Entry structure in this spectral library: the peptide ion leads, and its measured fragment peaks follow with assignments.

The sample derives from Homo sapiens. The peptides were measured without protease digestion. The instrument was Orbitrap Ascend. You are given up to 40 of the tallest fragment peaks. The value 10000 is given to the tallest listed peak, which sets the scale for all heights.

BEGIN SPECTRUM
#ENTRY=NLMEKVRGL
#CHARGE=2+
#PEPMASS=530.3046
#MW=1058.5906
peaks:
[120.081,1127]
[129.102,610]
[132.102,532] y1
[136.076,1899]
[157.134,772]
[166.087,392]
[183.113,318]
[200.140,1317] a2
[219.135,271]
[223.107,1236]
[228.134,442] b2
[233.165,555]
[345.224,278] y3
[389.207,342]
[444.293,532] y4
[473.280,327] y8²⁺
[473.758,250]
[478.276,428]
[520.802,293]
[521.268,249]
[522.294,250]
[572.388,659] y5
[630.290,566]
[637.332,273]
[701.330,302]
[701.432,1362] y6
[702.319,273]
[728.330,311]
[758.346,432]
[800.399,519]
[809.463,429]
[814.408,457]
[815.425,296]
[832.472,3845] y7
[841.423,1047]
[875.436,411]
[893.425,322]
[942.475,680]
[1042.578,818]
[1059.598,10000] precursor
END SPECTRUM
Est. probability: 0.99

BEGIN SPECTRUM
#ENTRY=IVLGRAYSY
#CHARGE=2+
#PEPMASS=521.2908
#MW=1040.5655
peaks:
[110.071,633]
[120.081,1163]
[136.076,507] imm. Y
[149.045,1561]
[151.042,350]
[166.087,305]
[182.081,582] y1
[185.165,2700] a2
[213.160,742] b2
[216.098,304]
[221.085,649]
[223.064,660]
[269.114,341] y2
[269.162,412]
[281.052,3433]
[299.062,1525]
[341.019,390]
[344.977,359]
[346.975,602]
[415.035,529]
[417.035,2427]
[445.156,424]
[472.288,394]
[513.275,496]
[565.089,3843]
[601.111,1321]
[660.345,963]
[685.025,502]
[716.336,1583] y6
[744.410,381]
[747.381,495]
[771.404,417]
[772.402,1005]
[773.473,321] b7
[823.415,449]
[829.421,10000] y7
[860.502,492] b8
[875.437,618]
[909.464,522]
[928.490,1676] y8
END SPECTRUM
Est. probability: 0.99

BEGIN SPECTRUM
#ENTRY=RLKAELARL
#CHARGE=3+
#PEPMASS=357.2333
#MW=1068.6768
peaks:
[120.081,2342]
[129.102,5492]
[132.102,2596] y1
[195.113,2052]
[196.145,1263]
[197.129,2464]
[225.171,1263]
[226.161,2413] b4-H2O²⁺
[235.166,2358] b4²⁺
[242.198,1750] a2
[243.135,1309]
[246.157,2103]
[252.045,2162]
[270.193,3282] b2
[270.975,2720]
[275.129,1344]
[285.010,3129]
[287.007,10000]
[287.219,2326]
[298.050,1231]
[303.123,2165]
[321.134,3478]
[337.551,1208]
[340.060,1851]
[341.017,4541]
[342.232,1451]
[359.030,2997]
[359.240,9651] y3
[398.287,3645] b3
[472.325,8112] y4
[488.282,1930]
[559.317,1274]
[601.368,3119] y5
[663.385,2495]
[672.405,2014] y6
[747.488,3841]
[775.483,2051]
[904.530,5382]
[956.601,6965]
[1069.679,9278] precursor
END SPECTRUM
Est. probability: 0.98